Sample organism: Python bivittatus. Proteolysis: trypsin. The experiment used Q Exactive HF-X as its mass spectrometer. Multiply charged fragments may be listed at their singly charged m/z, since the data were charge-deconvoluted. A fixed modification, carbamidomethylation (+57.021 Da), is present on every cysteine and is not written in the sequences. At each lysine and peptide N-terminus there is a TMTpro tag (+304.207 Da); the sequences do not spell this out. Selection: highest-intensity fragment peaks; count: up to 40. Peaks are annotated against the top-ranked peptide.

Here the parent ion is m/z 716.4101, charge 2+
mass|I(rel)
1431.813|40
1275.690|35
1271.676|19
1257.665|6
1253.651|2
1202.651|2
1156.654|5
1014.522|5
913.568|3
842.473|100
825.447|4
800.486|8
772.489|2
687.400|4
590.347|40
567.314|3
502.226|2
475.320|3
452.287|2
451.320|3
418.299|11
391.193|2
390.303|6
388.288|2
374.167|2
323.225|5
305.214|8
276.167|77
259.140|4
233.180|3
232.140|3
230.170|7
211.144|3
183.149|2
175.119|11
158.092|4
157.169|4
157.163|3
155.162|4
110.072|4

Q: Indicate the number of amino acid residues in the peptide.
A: Number of residues: 10.

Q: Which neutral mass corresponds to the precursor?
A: With 1.00728 as the proton mass, (m/z − 1.00728) × 2 = 1430.806 Da.

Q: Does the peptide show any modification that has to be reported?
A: No modification to report.

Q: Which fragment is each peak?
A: 175.119 = y1, 276.167 = y2, 391.193 = y3, 842.473 = y7, 1014.522 = y9, 418.299 = b1, 475.320 = b2, 590.347 = b3, 687.400 = b4, 800.486 = b5, 913.568 = b6, 1156.654 = b8, 158.092 = y1-NH3, 259.140 = y2-NH3, 374.167 = y3-NH3, 502.226 = y4-NH3, 825.447 = y7-NH3, 390.303 = a1, 772.489 = a5, 1431.813 = parent, 183.149 = PL-CO internal, 211.144 = PL internal, 452.287 = PLLQ internal, 567.314 = PLLQD internal, 305.214 = intact tag

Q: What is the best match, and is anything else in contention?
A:
* IGDPLLQDTR (99%)